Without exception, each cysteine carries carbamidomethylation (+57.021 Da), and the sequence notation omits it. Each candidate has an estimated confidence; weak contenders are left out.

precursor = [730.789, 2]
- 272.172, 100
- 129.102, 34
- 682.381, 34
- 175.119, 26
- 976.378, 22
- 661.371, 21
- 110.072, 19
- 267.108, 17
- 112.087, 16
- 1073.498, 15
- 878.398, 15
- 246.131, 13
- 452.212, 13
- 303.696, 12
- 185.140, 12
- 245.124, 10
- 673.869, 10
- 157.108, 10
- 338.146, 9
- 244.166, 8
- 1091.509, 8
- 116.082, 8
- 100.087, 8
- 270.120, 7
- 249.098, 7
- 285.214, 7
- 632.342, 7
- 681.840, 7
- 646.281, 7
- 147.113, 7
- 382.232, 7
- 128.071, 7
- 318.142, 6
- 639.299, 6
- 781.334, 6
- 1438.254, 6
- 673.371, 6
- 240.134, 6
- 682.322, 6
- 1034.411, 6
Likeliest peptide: unassigned
Neutral mass: 1459.563 Da

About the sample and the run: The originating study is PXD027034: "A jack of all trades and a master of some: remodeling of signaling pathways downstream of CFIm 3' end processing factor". This sample is of Homo sapiens origin. Sample details: material: cultured cells (cell line). Instrument = Q Exactive HF.